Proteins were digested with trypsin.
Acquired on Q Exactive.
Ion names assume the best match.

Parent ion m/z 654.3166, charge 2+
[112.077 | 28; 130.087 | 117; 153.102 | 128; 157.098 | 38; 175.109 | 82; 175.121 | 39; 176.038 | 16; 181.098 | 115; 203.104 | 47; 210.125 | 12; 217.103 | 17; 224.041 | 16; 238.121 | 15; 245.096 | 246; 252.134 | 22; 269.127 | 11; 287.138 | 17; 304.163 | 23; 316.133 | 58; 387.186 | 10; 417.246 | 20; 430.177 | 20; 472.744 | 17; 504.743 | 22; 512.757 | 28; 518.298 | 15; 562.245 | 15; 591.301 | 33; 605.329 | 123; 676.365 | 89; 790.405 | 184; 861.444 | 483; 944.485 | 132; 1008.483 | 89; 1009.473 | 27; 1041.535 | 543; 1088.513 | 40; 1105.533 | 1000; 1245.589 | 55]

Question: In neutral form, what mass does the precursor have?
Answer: Applying (m/z − 1.00728) × 2 yields 1306.619 Da.

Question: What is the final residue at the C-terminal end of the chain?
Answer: Arginine (R)

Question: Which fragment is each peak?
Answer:
175.121  y1 +R
304.163  y2 +E
417.246  y3 +I
518.298  y4 +T
605.329  y5 +S
676.365  y6 +A
790.405  y7 +N
861.444  y8 +A
1008.483  y9 +M(+15.99)
504.743  y9 2+
1105.533  y10 +P
203.104  b2 +TT
287.138  y2-NH3
944.485  y9-CH4SO
472.744  y9-CH4SO 2+
1041.535  y10-CH4SO
1088.513  y10-NH3
175.109  a2
217.103  PM(+15.99)-CO internal
245.096  PM(+15.99) internal
316.133  PM(+15.99)A internal
430.177  PM(+15.99)AN internal

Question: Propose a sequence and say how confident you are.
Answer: TTPM(+15.99)ANASTIER (confidence 99%)

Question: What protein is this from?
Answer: Large ribosomal subunit protein uL13 (rplM, P70974), residues 3 to 14.

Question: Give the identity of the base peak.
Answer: m/z 1105.533, ion y10, the last 10 residues (PMANASTIER), charge 1+.